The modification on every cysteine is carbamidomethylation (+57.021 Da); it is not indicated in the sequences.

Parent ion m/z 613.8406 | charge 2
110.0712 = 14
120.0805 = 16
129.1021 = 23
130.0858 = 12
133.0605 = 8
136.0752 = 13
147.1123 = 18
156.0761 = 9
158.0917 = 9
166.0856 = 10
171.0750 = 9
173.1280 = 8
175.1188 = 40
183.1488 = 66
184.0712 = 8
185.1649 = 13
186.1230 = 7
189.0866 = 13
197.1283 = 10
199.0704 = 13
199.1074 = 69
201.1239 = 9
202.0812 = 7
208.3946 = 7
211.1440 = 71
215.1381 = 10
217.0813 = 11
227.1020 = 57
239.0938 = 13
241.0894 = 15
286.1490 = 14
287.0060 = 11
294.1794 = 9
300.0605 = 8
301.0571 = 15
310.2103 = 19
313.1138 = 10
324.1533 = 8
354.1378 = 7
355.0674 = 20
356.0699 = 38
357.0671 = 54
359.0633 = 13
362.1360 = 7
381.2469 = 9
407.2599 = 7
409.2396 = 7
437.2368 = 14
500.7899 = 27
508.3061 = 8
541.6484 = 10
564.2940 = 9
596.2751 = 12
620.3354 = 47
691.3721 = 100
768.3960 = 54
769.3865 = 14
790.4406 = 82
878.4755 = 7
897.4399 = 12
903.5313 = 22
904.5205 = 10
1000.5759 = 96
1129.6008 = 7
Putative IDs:
1. PEPLVAGSTLSR [firm]
Monoisotopic mass: 1225.6667 Da
Share of listed intensity explained: 58%
Cleavages seen: 6 of 11
Peptide ends: one end was not made by the enzyme
Assignments:
mz,ion
175.12,y_1 +R
620.34,y_6
691.37,y_7 +A
790.44,y_8 +V
903.53,y_9 +L
1000.58,y_10 +P
500.79,y_10(2+)
227.10,b_2 +PE
324.15,b_3 +P
437.24,b_4 +L
158.09,y_1-NH3
199.11,a_2
171.08,internal-ST-H2O
173.13,internal-LS-CO
183.15,internal-PL-CO
189.09,internal-ST
197.13,internal-TL-H2O
201.12,internal-LS
211.14,internal-PL
215.14,internal-TL
310.21,internal-PLV
381.25,internal-PLVA

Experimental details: The peptides result from digestion with trypsin. Recorded with HCD fragmentation (instrument: Q Exactive).